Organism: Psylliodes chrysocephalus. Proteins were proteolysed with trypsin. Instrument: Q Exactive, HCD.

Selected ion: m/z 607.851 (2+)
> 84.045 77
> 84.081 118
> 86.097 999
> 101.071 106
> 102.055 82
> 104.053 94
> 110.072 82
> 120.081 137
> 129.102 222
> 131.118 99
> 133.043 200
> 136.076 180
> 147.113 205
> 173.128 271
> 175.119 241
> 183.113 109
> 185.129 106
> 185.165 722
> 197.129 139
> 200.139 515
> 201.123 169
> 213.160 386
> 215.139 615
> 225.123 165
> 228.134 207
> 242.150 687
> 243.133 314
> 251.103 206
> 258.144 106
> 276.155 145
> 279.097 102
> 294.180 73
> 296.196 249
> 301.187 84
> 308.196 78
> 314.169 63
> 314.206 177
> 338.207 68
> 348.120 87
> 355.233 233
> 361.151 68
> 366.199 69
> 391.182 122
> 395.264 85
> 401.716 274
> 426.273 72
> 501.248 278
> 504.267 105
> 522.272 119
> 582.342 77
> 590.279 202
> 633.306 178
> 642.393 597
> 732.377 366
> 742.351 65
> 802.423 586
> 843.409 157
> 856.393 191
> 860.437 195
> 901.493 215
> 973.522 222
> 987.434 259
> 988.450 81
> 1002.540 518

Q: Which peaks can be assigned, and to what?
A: 86.097 = L/I immonium | 185.165 = a2 | 642.393 = y6 | 802.423 = y7 | 1002.540 = y9 | 213.160 = b2 | 401.716 = y7++ | 296.196 = b3-H2O | 175.119 = y1 | 901.493 = y8 | 133.043 = C(cam) immonium | 314.206 = b3 | 395.264 = b4-H2O | 361.151 = internal-TVC(+57.02)

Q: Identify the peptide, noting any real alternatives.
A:
1. VITVC(+57.02)PGLTVR	99%

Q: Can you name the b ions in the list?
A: b2 and b3.

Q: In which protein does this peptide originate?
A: Alcohol dehydrogenase (PSYICH_LOCUS14916, A0A9P0D5H5), residues 182 to 192.

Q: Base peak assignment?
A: Ion: L/I immonium. m/z: 86.097. Corresponds to the immonium ion of leucine or isoleucine.

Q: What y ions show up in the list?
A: y1, y6, y7, y8 and y9.